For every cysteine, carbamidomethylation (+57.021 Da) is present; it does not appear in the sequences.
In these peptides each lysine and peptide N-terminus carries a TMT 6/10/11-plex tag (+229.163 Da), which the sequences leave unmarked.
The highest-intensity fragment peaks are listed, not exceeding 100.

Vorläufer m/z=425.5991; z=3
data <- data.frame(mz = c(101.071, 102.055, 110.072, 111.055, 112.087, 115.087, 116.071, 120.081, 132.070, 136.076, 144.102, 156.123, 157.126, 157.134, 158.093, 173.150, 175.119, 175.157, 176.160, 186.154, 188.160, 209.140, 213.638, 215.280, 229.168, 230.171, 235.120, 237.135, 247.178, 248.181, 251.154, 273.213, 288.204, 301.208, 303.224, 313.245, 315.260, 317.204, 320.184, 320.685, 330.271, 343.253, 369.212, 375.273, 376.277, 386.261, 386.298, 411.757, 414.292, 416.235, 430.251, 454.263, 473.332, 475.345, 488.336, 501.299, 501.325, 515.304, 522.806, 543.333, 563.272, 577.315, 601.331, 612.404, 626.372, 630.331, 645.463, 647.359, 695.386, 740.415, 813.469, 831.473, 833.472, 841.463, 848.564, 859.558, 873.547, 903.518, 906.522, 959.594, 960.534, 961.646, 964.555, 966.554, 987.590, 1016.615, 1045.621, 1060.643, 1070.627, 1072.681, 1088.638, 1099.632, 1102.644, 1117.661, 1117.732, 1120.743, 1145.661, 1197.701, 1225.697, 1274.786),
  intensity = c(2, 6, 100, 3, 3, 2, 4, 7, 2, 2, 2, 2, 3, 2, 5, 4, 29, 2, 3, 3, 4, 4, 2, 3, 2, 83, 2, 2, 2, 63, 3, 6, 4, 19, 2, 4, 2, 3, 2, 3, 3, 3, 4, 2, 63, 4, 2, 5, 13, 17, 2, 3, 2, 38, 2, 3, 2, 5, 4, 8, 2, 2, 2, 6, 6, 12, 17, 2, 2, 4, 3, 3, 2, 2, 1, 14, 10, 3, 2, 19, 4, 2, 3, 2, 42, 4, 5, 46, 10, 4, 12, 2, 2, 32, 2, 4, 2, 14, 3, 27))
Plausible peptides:
#1 ADVDKIR (confidence 0.98)
Modifications: only the fixed ones
Monoisotopic mass: 1273.7760 Da
Matched intensity: 33%
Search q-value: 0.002
Species: Homo sapiens
Observed mass: 1273.775 Da
Order not shown by the fragments: none
Assigned peaks:
112.087,R-NH3 immonium
158.093,y1-NH3
175.119,y1
230.171,cleaved tag
273.213,a1
288.204,y2
301.208,b1
416.235,b2
515.304,b3
630.331,b4
645.463,y3
859.558,y5
959.594,a5
987.590,b5
1274.786,parent

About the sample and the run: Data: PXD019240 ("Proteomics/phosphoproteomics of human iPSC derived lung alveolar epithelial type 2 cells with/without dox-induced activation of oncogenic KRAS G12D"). Biological source: Homo sapiens. Experimental condition: strain: iPSC line with NKX2-1 GFP and SFTPC tdTomato reporters; material: iPSC-derived alveolar epithelial type 2 cells; genotype: doxycycline-inducible KRAS G12D in AAVS1; extract: whole proteome; tmt mix: doxycycline vs vehicle. The peptides come from proteins digested with trypsin. Note that the instrument was Q Exactive HF-X. Processing: isotope clusters collapsed and converted to charge 1; other peaks left as measured.